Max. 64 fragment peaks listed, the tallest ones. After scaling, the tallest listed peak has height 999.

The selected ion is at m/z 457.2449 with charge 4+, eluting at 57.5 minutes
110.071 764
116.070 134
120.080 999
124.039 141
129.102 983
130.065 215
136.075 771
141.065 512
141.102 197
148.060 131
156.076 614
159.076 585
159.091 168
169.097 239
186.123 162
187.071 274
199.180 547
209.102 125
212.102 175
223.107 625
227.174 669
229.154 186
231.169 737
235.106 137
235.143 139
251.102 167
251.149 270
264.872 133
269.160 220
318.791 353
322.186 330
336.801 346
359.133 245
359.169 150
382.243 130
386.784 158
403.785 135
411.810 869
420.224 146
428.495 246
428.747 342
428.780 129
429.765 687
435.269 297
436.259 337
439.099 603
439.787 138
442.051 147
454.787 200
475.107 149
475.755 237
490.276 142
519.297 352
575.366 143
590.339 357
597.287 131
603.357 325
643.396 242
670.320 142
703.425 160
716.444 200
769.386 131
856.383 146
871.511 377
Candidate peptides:
1) GESYAGKYVPAIAHLIH, probability 99%
Mods: none
Calculated monoisotopic mass: 1824.9523 Da
Share of listed intensity explained: 33%
Precursor neutral mass: 1824.950 Da
Order not fixed by the main ion series: G1-E2, S3-Y8, P10-A11
Fragment assignments:
110.071 764 imm H
116.070 134 unassigned
120.080 999 unassigned
124.039 141 unassigned
129.102 983 unassigned
130.065 215 unassigned
136.075 771 imm Y
141.065 512 unassigned
141.102 197 unassigned
148.060 131 unassigned
156.076 614 y1
159.076 585 a2
159.091 168 unassigned
169.097 239 unassigned
186.123 162 unassigned
187.071 274 b2
199.180 547 unassigned
209.102 125 unassigned
212.102 175 unassigned
223.107 625 unassigned
227.174 669 unassigned
229.154 186 unassigned
231.169 737 unassigned
235.106 137 unassigned
235.143 139 y6^3+
251.102 167 unassigned
251.149 270 y2-H2O
264.872 133 unassigned
269.160 220 y2
318.791 353 unassigned
322.186 330 internal IAH
336.801 346 unassigned
359.133 245 unassigned
359.169 150 unassigned
382.243 130 y3
386.784 158 unassigned
403.785 135 unassigned
411.810 869 unassigned
420.224 146 internal YAGK
428.495 246 unassigned
428.747 342 unassigned
428.780 129 unassigned
429.765 687 unassigned
435.269 297 internal IAHL
436.259 337 y8^2+
439.099 603 unassigned
439.787 138 unassigned
442.051 147 unassigned
454.787 200 unassigned
475.107 149 unassigned
475.755 237 unassigned
490.276 142 internal PAIAH
519.297 352 y4
575.366 143 unassigned
590.339 357 y5
597.287 131 unassigned
603.357 325 internal PAIAHL
643.396 242 unassigned
670.320 142 unassigned
703.425 160 y6
716.444 200 unassigned
769.386 131 unassigned
856.383 146 b8
871.511 377 y8

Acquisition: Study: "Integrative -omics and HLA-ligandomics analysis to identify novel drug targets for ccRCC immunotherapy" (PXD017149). The sample derives from Homo sapiens. Experimental condition: material: tumor tissue; clinical group: clear cell renal cell carcinoma; extract: HLA class II peptides (Tü39 and L243 immunoprecipitation). No digest: the peptides were measured without adding a protease. Instrument = LTQ Orbitrap; fragmentation = HCD.